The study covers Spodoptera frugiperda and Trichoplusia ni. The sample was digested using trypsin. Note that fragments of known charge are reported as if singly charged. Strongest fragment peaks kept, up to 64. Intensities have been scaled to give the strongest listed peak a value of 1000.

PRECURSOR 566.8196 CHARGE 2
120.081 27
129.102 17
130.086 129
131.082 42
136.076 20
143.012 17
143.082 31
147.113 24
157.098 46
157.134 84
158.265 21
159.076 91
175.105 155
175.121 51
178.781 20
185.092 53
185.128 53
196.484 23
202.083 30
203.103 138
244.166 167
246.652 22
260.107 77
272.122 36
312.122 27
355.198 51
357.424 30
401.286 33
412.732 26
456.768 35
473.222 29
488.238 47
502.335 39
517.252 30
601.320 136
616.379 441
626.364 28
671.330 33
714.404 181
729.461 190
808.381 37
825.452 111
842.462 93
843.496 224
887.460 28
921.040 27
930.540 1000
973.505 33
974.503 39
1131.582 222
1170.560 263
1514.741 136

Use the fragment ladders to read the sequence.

With m/z 566.8196 and charge 2+, the precursor has a neutral mass of 1131.625 Da.

The y series is read from the C-terminus and starts from water plus a proton (19.018):
y1 175.121: +156.103 = R
y3 401.286: +226.165 = a gap consistent with L/I + L/I
y4 502.335: +101.049 = T
y5 616.379: +114.044 = N
y6 729.461: +113.082 = L/I
y7 843.496: +114.035 = N
y8 930.540: +87.044 = S
From the final y ion to the full peptide (MH+): 202.09 = perhaps A + M, or T + T (order unknown)

b series, reading in from the N-terminus, initial value a proton (1.007):
b2 203.103: +202.096 = perhaps A + M, or T + T (order unknown)
b? 517.252: +314.149 = perhaps Q + W (order unknown)

These steps get as far as [202.096]SNLNT[226.165]R, leaving the gaps open. Mass does not tell L from I, so L stands for either.

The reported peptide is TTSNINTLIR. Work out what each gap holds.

TT weighs 202.095, for the gap of 202.096.
LI weighs 226.168, for the gap of 226.165.
Peptide mass: 1131.625 Da (calculated).

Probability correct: 0.99
Annotation:
175.105 a2
175.121 y1
185.092 b2-H2O
202.083 int. SN
203.103 b2
272.122 b3-H2O
401.286 y3
456.768 y8-H2O²⁺
502.335 y4
517.252 b5
616.379 y5
729.461 y6
843.496 y7
930.540 y8